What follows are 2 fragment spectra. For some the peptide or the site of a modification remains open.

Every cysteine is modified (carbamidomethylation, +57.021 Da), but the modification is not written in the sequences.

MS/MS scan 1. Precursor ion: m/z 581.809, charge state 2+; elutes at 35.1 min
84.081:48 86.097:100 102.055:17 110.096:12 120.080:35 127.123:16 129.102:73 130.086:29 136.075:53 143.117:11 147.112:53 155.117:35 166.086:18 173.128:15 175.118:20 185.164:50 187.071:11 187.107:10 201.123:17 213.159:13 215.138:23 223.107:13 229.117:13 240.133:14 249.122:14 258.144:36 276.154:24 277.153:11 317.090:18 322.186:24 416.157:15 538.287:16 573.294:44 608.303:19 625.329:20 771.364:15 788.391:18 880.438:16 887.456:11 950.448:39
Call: (+26)-KQINDYVEK [75%]
Observed mass: 1161.603 Da
Ions assigned: 86.097 -> immonium L/I, 129.102 -> y1-H2O, 136.075 -> immonium Y, 147.112 -> y1, 84.081 -> immonium K-NH3, 573.294 -> precursor-NH3^2, 258.144 -> y2-H2O, 155.117 -> b1, 130.086 -> y1-NH3, 276.154 -> y2, 625.329 -> b5, 608.303 -> b5-NH3, 788.391 -> b6, 102.055 -> immonium E, 201.123 -> internal-VE-CO, 538.287 -> y4, 127.123 -> a1, 880.438 -> y7, 771.364 -> b6-NH3, 229.117 -> internal-VE, 887.456 -> b7

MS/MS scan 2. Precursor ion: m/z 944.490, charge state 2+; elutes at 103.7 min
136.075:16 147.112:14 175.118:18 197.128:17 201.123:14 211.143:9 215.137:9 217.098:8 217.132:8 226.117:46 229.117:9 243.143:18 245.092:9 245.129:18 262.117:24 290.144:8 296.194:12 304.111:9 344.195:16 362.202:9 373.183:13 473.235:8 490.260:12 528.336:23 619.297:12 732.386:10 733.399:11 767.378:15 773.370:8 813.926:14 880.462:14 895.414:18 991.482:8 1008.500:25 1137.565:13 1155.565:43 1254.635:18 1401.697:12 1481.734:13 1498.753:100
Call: FNKPFVFLM(diox)IEQNTK [90%]
Modifications: dioxidation on M9
Bond coverage: 12 of 14
Observed mass: 1886.965 Da
Ions assigned: 1498.753 -> y12, 1155.565 -> y9, 1008.500 -> y8, 262.117 -> b2, 895.414 -> y7, 1254.635 -> y10, 245.129 -> internal-PF, 243.143 -> internal-NK, 344.195 -> y3-H2O, 767.378 -> internal-PFVFLM(diox), 147.112 -> y1, 813.926 -> y13^2, 880.462 -> b7, 373.183 -> b3-NH3, 1137.565 -> y9-H2O, 1481.734 -> y12-NH3, 619.297 -> y5, 1401.697 -> y11, 490.260 -> y4, 733.399 -> b6, 732.386 -> y6, 362.202 -> y3, 245.092 -> b2-NH3, 217.132 -> internal-PF-CO, 473.235 -> y4-NH3, 991.482 -> y8-NH3

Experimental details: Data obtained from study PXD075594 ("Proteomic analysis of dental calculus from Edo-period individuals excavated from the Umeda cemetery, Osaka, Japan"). Sample: Homo sapiens. Experimental condition: material: dental calculus (archaeological). Proteolytic enzyme: trypsin. Fragmentation was carried out by HCD, with Q Exactive Plus as the instrument.